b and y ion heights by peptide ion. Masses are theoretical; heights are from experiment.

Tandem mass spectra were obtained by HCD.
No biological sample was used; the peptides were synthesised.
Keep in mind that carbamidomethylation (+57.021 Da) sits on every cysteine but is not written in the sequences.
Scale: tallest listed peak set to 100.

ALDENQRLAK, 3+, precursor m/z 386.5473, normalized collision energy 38
147.1128 [94.0] = y1, 185.1284 [30.0] = b2, 218.1499 [45.0] = y2, 300.1554 [2.0] = b3, 308.2005 [5.0] = y5^2
331.2340 [17.0] = y3, 365.2219 [13.0] = y6^2, 429.7432 [8.0] = y7^2, 487.2567 [8.0] = y8^2, 487.3351 [25.0] = y4
615.3937 [53.0] = y5, 729.4366 [100.0] = y6, 827.4006 [17.0] = b7, 858.4792 [29.0] = y7, 940.4847 [3.0] = b8
973.5061 [29.0] = y8

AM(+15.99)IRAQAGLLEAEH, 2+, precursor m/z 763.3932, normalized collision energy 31
156.0768 [100.0] = y1, 219.0798 [2.0] = b2, 285.1194 [19.0] = y2, 356.1565 [20.0] = y3, 408.2133 [1.0] = b8^2
464.7553 [9.0] = b9^2, 485.1991 [11.0] = y4, 488.2650 [1.0] = b4, 521.2973 [6.0] = b10^2, 559.3021 [1.0] = b5
585.8186 [7.0] = b11^2, 598.2831 [6.0] = y5, 621.3372 [2.0] = b12^2, 654.3569 [3.0] = y12^2, 687.3607 [3.0] = b6
758.3978 [3.0] = b7, 768.3887 [4.0] = y7, 815.4193 [5.0] = b8, 839.4258 [3.0] = y8, 928.5033 [16.0] = b9
1038.5215 [3.0] = y10, 1041.5874 [10.0] = b10, 1170.6300 [12.0] = b11, 1241.6671 [9.0] = b12, 1307.7067 [15.0] = y12
1370.7097 [28.0] = b13

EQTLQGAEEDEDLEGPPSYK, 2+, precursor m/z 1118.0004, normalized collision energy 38
147.1128 [4.0] = y1, 258.1085 [33.0] = b2, 310.1761 [12.0] = y2, 359.1561 [22.0] = b3, 397.2082 [6.0] = y3
472.2402 [3.0] = b4, 494.2609 [28.0] = y4, 591.3137 [100.0] = y5, 648.3351 [97.0] = y6, 777.3777 [23.0] = y7
890.4618 [19.0] = y8, 1005.4888 [8.0] = y9, 1134.5314 [7.0] = y10, 1249.5583 [7.0] = y11, 1378.6008 [5.0] = y12
1507.6434 [4.0] = y13, 1635.7020 [4.0] = y15

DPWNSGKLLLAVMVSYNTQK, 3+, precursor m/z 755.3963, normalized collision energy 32
147.1128 [30.8] = y1, 213.0870 [18.7] = b2, 275.1714 [11.0] = y2, 376.2191 [17.6] = y3, 399.1663 [9.9] = b3
420.2165 [4.4] = y7^2, 449.7245 [4.4] = b8^2, 485.7368 [4.4] = y8^2, 490.2620 [18.7] = y4, 506.2665 [12.1] = b9^2
513.2092 [9.9] = b4, 562.8086 [14.3] = b10^2, 598.3271 [45.0] = b11^2, 600.2413 [4.4] = b5, 647.8613 [17.6] = b12^2
653.3253 [35.2] = y5, 683.8736 [5.5] = y12^2, 740.3574 [100.0] = y6, 785.3577 [9.9] = b7, 804.4631 [20.9] = y14^2
832.9738 [35.2] = y15^2, 839.4258 [95.6] = y7, 876.4899 [14.3] = y16^2, 898.4418 [19.8] = b8, 933.5113 [28.6] = y17^2
970.4662 [81.3] = y8, 1011.5258 [26.4] = b9, 1069.5347 [35.2] = y9, 1124.6099 [9.9] = b10, 1140.5718 [19.8] = y10
1195.6470 [34.1] = b11, 1253.6559 [4.4] = y11, 1294.7155 [9.9] = b12

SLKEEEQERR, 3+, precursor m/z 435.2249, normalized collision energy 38
166.1137 [10.0] = y2^2, 175.1190 [58.0] = y1, 201.1234 [9.0] = b2, 294.6642 [12.0] = y4^2, 331.2201 [16.0] = y2
359.1855 [14.0] = y5^2, 423.7068 [35.0] = y6^2, 488.2281 [84.0] = y7^2, 552.2756 [100.0] = y8^2, 588.3212 [2.0] = y4
608.8177 [5.0] = y9^2, 717.3638 [3.0] = y5, 846.4064 [6.0] = y6, 975.4490 [2.0] = y7

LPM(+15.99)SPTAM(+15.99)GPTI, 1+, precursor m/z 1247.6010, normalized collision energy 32
211.1441 [8.0] = b2, 330.2024 [19.0] = y3, 387.2238 [14.0] = y4, 445.2115 [27.0] = b4, 534.2592 [38.0] = y5
605.2963 [22.0] = y6, 643.3120 [10.0] = b6, 714.3491 [22.0] = b7, 803.3968 [100.0] = y8, 861.3845 [26.0] = b8
890.4288 [31.0] = y9, 918.4059 [13.0] = b9, 1134.5170 [26.0] = y11

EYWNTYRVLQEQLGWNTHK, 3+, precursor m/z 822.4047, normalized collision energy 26
147.1128 [13.0] = y1, 293.1132 [17.4] = b2, 385.2194 [8.7] = y3, 499.2623 [17.4] = y4, 507.2274 [8.7] = b7^2
556.7616 [8.7] = b8^2, 593.2354 [8.7] = b4, 613.3036 [8.7] = b9^2, 620.8071 [8.7] = y10^2, 677.3329 [8.7] = b10^2
685.3416 [13.0] = y5, 741.8542 [13.0] = b11^2, 742.3631 [100.0] = y6, 804.9339 [17.4] = y13^2, 805.8835 [8.7] = b12^2
855.4471 [43.5] = y7, 862.4255 [8.7] = b13^2, 886.4656 [21.7] = y14^2, 936.9894 [34.8] = y15^2, 983.5057 [17.4] = y8
994.0109 [69.6] = y16^2, 1087.0505 [78.3] = y17^2, 1091.5212 [8.7] = b17^2, 1112.5483 [30.4] = y9, 1160.0507 [8.7] = b18^2
1225.6000 [21.7] = b9, 1240.6069 [17.4] = y10, 1353.6586 [13.0] = b10, 1482.7012 [8.7] = b11

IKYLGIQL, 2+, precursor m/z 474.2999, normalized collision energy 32
132.1019 [65.0] = y1, 242.1863 [27.0] = b2, 260.1605 [39.0] = y2, 344.7232 [2.0] = b6^2, 373.2445 [2.0] = y3
405.2496 [35.0] = b3, 408.7525 [2.0] = b7^2, 518.3337 [14.0] = b4, 543.3501 [3.0] = y5, 575.3552 [100.0] = b5
688.4392 [50.0] = b6, 816.4978 [14.0] = b7, 834.5084 [19.0] = y7